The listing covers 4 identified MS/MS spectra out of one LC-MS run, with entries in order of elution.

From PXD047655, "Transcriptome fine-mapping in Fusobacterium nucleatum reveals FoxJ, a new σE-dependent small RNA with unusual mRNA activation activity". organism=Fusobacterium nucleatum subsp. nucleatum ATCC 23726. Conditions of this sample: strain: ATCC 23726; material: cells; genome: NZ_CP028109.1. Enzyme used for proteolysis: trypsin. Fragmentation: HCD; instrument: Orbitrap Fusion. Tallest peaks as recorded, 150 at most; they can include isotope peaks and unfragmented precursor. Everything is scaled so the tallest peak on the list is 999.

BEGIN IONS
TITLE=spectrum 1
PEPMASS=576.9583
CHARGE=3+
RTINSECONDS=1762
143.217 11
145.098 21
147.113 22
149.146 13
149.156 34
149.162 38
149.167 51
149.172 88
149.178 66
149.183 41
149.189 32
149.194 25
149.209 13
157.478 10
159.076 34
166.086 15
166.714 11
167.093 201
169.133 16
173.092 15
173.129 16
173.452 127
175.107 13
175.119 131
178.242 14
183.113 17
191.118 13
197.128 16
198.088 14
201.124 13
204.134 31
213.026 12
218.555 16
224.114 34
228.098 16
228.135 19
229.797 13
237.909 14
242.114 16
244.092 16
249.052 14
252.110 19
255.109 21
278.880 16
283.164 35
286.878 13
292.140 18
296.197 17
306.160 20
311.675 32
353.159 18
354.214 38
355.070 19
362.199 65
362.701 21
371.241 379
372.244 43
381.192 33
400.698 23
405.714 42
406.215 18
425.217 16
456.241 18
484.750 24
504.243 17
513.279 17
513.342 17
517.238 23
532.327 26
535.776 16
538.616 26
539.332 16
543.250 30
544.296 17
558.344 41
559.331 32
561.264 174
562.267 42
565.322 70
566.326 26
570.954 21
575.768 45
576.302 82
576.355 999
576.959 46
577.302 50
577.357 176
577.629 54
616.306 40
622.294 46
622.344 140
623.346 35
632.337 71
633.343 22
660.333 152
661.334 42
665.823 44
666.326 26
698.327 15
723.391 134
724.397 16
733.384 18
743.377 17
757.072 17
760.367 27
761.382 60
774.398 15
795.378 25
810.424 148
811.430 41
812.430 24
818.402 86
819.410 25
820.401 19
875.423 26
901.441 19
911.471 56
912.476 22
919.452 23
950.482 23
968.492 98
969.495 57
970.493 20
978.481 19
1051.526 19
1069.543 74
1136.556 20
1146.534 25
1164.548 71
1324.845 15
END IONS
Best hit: DRSTTVTGTSTGH(cam)PVR
Estimated confidence: 90%
Alternatives: none in contention
Intensity explained: 50% | Backbone bonds with an ion: 11 of 15 | Species: Fusobacterium nucleatum | Neutral mass: 1727.853 Da
Marked peaks: 175.119 = y1; 371.241 = y3; 565.322 = y4; 283.164 = y4^2; 622.344 = y5; 311.675 = y5^2; 723.391 = y6; 362.199 = y6^2; 810.424 = y7; 405.714 = y7^2; 911.471 = y8; 456.241 = y8^2; 968.492 = y9; 484.750 = y9^2; 1069.543 = y10; 538.616 = y15^3; 561.264 = b5; 660.333 = b6; 761.382 = b7; 381.192 = b7^2; 818.402 = b8; 919.452 = b9; 1164.548 = b12; 354.214 = y3-NH3; 950.482 = y9-H2O; 1051.526 = y10-H2O; 255.109 = b2-NH3; 543.250 = b5-H2O; 400.698 = b8-H2O^2; 901.441 = b9-H2O; 1146.534 = b12-H2O; 632.337 = a6; 733.384 = a7; 1136.556 = a12; 570.954 = p-H2O^3; 576.959 = p^3; 159.076 = internal TG; 169.133 = internal PV-CO; 173.129 = internal TV-CO; 183.113 = internal TV-H2O; 197.128 = internal PV; 201.124 = internal TV; 224.114 = internal GH(cam)-CO; 252.110 = internal GH(cam); 292.140 = internal H(cam)P; 353.159 = internal TGH(cam); 362.701 = y6^2 iso1; 372.244 = y3 iso1; 406.215 = y7^2 iso1; 562.267 = b5 iso1; 566.326 = y4 iso1; 623.346 = y5 iso1; 633.343 = a6 iso1; 661.334 = b6 iso1; 724.397 = y6 iso1; 811.430 = y7 iso1; 812.430 = y7 iso2; 819.410 = b8 iso1; 912.476 = y8 iso1; 969.495 = y9 iso1; 970.493 = y9 iso2

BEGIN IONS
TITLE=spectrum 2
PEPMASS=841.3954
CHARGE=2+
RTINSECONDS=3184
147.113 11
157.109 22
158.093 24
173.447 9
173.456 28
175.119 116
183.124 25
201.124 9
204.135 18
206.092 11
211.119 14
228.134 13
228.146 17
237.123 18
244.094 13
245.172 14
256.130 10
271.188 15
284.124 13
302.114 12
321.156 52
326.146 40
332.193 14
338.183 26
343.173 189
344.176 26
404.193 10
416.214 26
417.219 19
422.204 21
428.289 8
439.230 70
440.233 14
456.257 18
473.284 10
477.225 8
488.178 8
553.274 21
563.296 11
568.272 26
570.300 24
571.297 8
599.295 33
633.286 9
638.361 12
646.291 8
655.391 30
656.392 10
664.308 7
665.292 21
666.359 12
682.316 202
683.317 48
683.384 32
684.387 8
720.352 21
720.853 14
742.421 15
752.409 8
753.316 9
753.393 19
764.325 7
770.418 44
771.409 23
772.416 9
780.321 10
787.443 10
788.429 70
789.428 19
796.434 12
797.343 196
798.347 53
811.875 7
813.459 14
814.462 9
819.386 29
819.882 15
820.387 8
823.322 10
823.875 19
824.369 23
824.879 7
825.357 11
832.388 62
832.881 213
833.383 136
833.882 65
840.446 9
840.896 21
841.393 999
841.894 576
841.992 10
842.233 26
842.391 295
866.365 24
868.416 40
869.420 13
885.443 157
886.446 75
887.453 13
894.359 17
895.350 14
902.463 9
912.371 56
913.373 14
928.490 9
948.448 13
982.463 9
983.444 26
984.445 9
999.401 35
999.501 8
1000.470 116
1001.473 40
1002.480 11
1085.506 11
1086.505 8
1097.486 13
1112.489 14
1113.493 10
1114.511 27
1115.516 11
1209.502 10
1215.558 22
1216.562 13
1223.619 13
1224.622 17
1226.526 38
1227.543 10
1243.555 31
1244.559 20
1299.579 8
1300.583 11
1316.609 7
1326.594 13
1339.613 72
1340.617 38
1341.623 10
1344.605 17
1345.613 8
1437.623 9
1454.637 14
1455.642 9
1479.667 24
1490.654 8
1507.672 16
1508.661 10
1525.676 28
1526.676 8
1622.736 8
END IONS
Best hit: RADLNLSN(deam)DNETYR
Estimated confidence: 99%
Alternatives: none in contention
Intensity explained: 84% | Backbone bonds with an ion: 13 of 13 | Species: Fusobacterium nucleatum | Neutral mass: 1680.776 Da
Marked peaks: 175.119 = y1; 338.183 = y2; 439.230 = y3; 568.272 = y4; 682.316 = y5; 797.343 = y6; 912.371 = y7; 999.401 = y8; 1112.489 = y9; 1226.526 = y10; 1339.613 = y11; 1454.637 = y12; 1525.676 = y13; 228.146 = b2; 343.173 = b3; 456.257 = b4; 570.300 = b5; 683.384 = b6; 770.418 = b7; 885.443 = b8; 1000.470 = b9; 1114.511 = b10; 1243.555 = b11; 1344.605 = b12; 1507.672 = b13; 157.109 = y1-H2O; 158.093 = y1-NH3; 321.156 = y2-NH3; 422.204 = y3-NH3; 664.308 = y5-H2O; 665.292 = y5-NH3; 780.321 = y6-NH3; 894.359 = y7-H2O; 895.350 = y7-NH3; 1209.502 = y10-NH3; 1437.623 = y12-NH3; 211.119 = b2-NH3; 326.146 = b3-NH3; 553.274 = b5-NH3; 666.359 = b6-NH3; 752.409 = b7-H2O; 753.393 = b7-NH3; 868.416 = b8-NH3; 982.463 = b9-H2O; 983.444 = b9-NH3; 1097.486 = b10-NH3; 1326.594 = b12-H2O; 1490.654 = b13-NH3; 655.391 = a6; 742.421 = a7; 1215.558 = a11; 1316.609 = a12; 1479.667 = a13; 832.388 = p-H2O^2; 832.881 = p-NH3^2; 841.393 = p^2; 201.124 = internal LS; 228.134 = internal LN; 244.094 = internal NE; 344.176 = b3 iso1; 440.233 = y3 iso1; 656.392 = a6 iso1; 683.317 = y5 iso1; 684.387 = b6 iso1; 798.347 = y6 iso1; 833.383 = p-NH3^2 iso1; 833.882 = p-NH3^2 iso2; 841.894 = p^2 iso1; 842.391 = p^2 iso2; 869.420 = b8-NH3 iso1; 886.446 = b8 iso1; 887.453 = b8 iso2; 913.373 = y7 iso1; 984.445 = b9-NH3 iso1; 1001.473 = b9 iso1; 1002.480 = b9 iso2; 1113.493 = y9 iso1; 1115.516 = b10 iso1; 1216.562 = a11 iso1; 1244.559 = b11 iso1; 1340.617 = y11 iso1; 1341.623 = y11 iso2; 1345.613 = b12 iso1; 1455.642 = y12 iso1; 1526.676 = y13 iso1

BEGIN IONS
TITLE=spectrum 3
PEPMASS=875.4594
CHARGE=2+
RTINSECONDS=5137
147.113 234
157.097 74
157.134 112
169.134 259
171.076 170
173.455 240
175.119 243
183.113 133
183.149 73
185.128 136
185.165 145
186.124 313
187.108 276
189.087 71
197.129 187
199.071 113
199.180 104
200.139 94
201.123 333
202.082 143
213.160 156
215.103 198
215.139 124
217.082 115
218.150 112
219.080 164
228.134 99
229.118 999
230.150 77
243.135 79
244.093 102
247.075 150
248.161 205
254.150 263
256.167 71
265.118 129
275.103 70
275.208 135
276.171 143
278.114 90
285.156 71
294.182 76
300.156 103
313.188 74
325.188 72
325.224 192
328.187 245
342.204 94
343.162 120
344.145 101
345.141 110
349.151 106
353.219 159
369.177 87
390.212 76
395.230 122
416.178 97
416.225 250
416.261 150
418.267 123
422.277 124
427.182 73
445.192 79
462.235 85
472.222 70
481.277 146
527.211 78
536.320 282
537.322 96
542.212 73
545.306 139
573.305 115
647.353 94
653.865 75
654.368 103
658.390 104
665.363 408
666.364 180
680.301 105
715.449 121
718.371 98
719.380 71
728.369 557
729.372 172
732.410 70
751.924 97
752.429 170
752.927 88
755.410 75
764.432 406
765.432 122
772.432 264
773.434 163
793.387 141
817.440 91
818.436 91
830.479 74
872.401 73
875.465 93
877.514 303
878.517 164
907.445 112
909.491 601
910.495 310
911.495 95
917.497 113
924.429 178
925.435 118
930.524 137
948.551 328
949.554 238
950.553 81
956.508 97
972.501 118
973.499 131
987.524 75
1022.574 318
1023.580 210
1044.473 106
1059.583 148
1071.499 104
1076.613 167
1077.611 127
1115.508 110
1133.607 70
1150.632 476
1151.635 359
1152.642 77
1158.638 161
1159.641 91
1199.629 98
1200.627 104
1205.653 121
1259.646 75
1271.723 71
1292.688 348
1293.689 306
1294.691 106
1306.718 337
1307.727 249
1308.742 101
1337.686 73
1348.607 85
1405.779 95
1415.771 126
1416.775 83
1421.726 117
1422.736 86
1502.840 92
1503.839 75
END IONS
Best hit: IDVESEQALVENFKK with an M+1 precursor
Estimated confidence: 99%
Alternatives: none in contention
Intensity explained: 31% | Backbone bonds with an ion: 13 of 14 | Species: Fusobacterium nucleatum | Neutral mass: 1748.904 Da (M+1 peak)
Marked peaks: 147.113 = y1; 275.208 = y2; 422.277 = y3; 536.320 = y4; 665.363 = y5; 764.432 = y6; 877.514 = y7; 948.551 = y8; 1076.613 = y9; 1205.653 = y10; 1292.688 = y11; 1421.726 = y12; 229.118 = b2; 328.187 = b3; 872.401 = b8; 647.353 = y5-H2O; 1059.583 = y9-NH3; 793.387 = b14-NH3^2; 201.123 = a2; 313.188 = internal QAL; 342.204 = internal LVE; 343.162 = internal VEN; 344.145 = internal DVE; 345.141 = internal SEQ; 390.212 = internal NFK; 416.178 = internal SEQA; 445.192 = internal VESE; 537.322 = y4 iso1; 666.364 = y5 iso1; 765.432 = y6 iso1; 878.517 = y7 iso1; 949.554 = y8 iso1; 950.553 = y8 iso2; 1077.611 = y9 iso1; 1293.689 = y11 iso1; 1294.691 = y11 iso2; 1422.736 = y12 iso1

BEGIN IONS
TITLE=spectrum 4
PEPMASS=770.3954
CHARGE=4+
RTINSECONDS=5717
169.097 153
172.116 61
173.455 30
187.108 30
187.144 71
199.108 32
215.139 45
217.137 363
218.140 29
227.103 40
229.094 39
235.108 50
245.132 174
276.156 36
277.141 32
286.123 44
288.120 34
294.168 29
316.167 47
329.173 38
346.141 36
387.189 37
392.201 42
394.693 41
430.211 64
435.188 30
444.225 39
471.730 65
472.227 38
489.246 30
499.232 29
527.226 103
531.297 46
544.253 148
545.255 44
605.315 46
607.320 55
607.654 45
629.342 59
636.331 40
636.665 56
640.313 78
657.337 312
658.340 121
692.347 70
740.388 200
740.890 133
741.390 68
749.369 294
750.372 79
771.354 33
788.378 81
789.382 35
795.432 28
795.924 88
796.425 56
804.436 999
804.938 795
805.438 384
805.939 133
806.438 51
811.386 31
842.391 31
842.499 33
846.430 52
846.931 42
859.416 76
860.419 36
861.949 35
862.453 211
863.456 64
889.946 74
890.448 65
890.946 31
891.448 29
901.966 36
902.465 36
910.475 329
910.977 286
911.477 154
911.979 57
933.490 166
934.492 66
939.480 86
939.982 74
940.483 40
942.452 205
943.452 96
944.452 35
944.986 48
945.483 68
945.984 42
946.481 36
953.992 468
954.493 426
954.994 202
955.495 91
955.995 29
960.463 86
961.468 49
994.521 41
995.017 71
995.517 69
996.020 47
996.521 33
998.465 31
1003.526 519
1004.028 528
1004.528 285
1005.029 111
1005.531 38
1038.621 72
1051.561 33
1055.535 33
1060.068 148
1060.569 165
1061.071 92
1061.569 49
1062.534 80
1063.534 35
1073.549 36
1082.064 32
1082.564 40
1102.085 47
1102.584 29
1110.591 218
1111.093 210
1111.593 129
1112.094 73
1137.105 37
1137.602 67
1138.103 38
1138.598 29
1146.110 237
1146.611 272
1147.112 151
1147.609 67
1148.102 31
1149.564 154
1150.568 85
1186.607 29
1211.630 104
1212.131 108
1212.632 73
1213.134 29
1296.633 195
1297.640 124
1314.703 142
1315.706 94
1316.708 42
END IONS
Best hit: PAFGGNLMATIVSPDHRPQMATVRPGVMK
Estimated confidence: 90%
Alternatives: none in contention
Intensity explained: 76% | Backbone bonds with an ion: 16 of 28 | Species: Fusobacterium nucleatum | Neutral mass: 3077.552 Da
Marked peaks: 531.297 = y5; 1314.703 = y12; 804.436 = y14^2; 861.949 = y15^2; 910.475 = y16^2; 607.320 = y16^3; 953.992 = y17^2; 636.331 = y17^3; 1003.526 = y18^2; 1060.068 = y19^2; 1110.591 = y20^2; 1146.110 = y21^2; 1211.630 = y22^2; 994.521 = y28^3; 169.097 = b2; 316.167 = b3; 430.211 = b5; 544.253 = b6; 657.337 = b7; 788.378 = b8; 859.416 = b9; 960.463 = b10; 1073.549 = b11; 795.432 = y14-H2O^2; 795.924 = y14-NH3^2; 901.966 = y16-NH3^2; 944.986 = y17-H2O^2; 945.483 = y17-NH3^2; 995.017 = y18-NH3^2; 1051.561 = y19-NH3^2; 1102.085 = y20-NH3^2; 1137.105 = y21-H2O^2; 1137.602 = y21-NH3^2; 527.226 = b6-NH3; 640.313 = b7-NH3; 842.391 = b9-NH3; 942.452 = b10-H2O; 1055.535 = b11-H2O; 629.342 = a7; 187.108 = internal VS; 187.144 = internal TI-CO; 215.139 = internal TI; 217.137 = internal LM-CO; 229.094 = internal GGN; 245.132 = internal LM; 294.168 = internal HR; 218.140 = internal LM-CO iso1; 545.255 = b6 iso1; 607.654 = y16^3 iso1; 636.665 = y17^3 iso1; 658.340 = b7 iso1; 789.382 = b8 iso1; 796.425 = y14-NH3^2 iso1; 804.938 = y14^2 iso1; 805.438 = y14^2 iso2; 805.939 = y14^2 iso3; 860.419 = b9 iso1; 902.465 = y16-NH3^2 iso1; 910.977 = y16^2 iso1; 911.477 = y16^2 iso2; 911.979 = y16^2 iso3; 943.452 = b10-H2O iso1; 944.452 = b10-H2O iso2; 945.984 = y17-NH3^2 iso1; 946.481 = y17-NH3^2 iso2; 954.493 = y17^2 iso1; 954.994 = y17^2 iso2; 955.495 = y17^2 iso3; 961.468 = b10 iso1; 995.517 = y18-NH3^2 iso1; 996.020 = y18-NH3^2 iso2; 996.521 = y18-NH3^2 iso3; 1004.028 = y18^2 iso1; 1004.528 = y18^2 iso2; 1005.029 = y18^2 iso3; 1060.569 = y19^2 iso1; 1061.071 = y19^2 iso2; 1061.569 = y19^2 iso3; 1102.584 = y20-NH3^2 iso1; 1111.093 = y20^2 iso1; 1111.593 = y20^2 iso2; 1112.094 = y20^2 iso3; 1138.103 = y21-NH3^2 iso1; 1138.598 = y21-NH3^2 iso2; 1146.611 = y21^2 iso1; 1147.112 = y21^2 iso2; 1147.609 = y21^2 iso3; 1212.131 = y22^2 iso1; 1212.632 = y22^2 iso2; 1213.134 = y22^2 iso3; 1315.706 = y12 iso1; 1316.708 = y12 iso2